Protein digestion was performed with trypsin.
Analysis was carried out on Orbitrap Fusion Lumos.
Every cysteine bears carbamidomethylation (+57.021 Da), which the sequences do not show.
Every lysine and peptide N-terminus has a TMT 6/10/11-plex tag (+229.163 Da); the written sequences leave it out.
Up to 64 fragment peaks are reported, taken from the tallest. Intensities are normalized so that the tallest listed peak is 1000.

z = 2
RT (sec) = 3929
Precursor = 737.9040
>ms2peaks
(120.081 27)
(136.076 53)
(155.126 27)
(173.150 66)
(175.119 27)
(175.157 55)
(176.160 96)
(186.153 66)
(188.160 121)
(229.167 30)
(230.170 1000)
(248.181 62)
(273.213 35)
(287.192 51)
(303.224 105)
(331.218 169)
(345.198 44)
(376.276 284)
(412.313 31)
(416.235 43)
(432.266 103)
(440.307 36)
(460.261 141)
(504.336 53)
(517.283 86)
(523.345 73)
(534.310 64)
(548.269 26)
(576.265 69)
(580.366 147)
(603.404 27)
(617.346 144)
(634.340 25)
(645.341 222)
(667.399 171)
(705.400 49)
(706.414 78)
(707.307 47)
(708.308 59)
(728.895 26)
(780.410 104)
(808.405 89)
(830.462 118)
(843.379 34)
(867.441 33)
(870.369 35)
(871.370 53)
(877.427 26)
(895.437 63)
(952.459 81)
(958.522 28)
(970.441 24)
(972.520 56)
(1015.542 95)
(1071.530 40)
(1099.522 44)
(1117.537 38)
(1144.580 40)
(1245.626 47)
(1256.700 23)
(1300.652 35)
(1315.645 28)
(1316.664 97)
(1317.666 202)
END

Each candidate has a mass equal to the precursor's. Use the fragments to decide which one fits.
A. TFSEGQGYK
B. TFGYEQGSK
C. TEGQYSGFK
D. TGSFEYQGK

C, that is, TEGQYSGFK. b and y ions with a match: 4 for A, 4 for B, 16 for C and 4 for D.

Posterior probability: 0.99
Matched peaks:
* 120.081 = immonium F
* 136.076 = immonium Y
* 230.170 = tag ion
* 303.224 = a1
* 331.218 = b1
* 376.276 = y1
* 432.266 = a2
* 460.261 = b2
* 517.283 = b3
* 523.345 = y2
* 580.366 = y3
* 617.346 = a4
* 645.341 = b4
* 667.399 = y4
* 728.895 = precursor-H2O^2
* 780.410 = a5
* 808.405 = b5
* 830.462 = y5
* 867.441 = a6
* 877.427 = b6-H2O
* 895.437 = b6
* 952.459 = b7
* 958.522 = y6
* 1015.542 = y7
* 1071.530 = a8
* 1099.522 = b8
* 1144.580 = y8